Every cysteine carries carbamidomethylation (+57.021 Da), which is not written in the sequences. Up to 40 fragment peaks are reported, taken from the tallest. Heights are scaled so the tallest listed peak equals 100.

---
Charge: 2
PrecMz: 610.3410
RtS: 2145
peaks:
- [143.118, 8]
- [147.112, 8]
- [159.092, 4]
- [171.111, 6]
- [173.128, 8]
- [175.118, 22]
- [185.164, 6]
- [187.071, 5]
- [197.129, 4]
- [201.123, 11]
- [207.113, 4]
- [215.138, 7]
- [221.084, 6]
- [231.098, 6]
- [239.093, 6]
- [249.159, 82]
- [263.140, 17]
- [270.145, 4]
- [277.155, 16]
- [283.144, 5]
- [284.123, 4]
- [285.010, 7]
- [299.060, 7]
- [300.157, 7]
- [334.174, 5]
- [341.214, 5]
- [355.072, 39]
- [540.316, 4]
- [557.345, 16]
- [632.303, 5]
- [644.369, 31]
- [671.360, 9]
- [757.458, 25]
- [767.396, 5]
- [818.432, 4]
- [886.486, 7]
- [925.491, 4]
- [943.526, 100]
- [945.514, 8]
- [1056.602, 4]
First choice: YIGEISPTALR - almost certain
Molecular formula: C55H90N14O17
Theoretical neutral mass: 1218.6608 Da
Error: +5.4 ppm
Explained intensity: 68%
Bond coverage: 7 of 10
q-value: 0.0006
Neutral mass: 1218.667 Da
Order not fixed by the main ion series: P7-L10
Labelled peaks: 143.118 (internal-IG-CO), 171.111 (internal-IG), 173.128 (internal-IS-CO), 175.118 (y1), 187.071 (internal-GE), 201.123 (internal-IS), 249.159 (a2), 270.145 (internal-PTA), 277.155 (b2), 300.157 (internal-IGE), 334.174 (b3), 540.316 (y5-NH3), 557.345 (y5), 644.369 (y6), 757.458 (y7), 886.486 (y8), 943.526 (y9), 1056.602 (y10)

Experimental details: Sample species: Homo sapiens. The digestion used trypsin. Analysis was carried out on Q Exactive HF.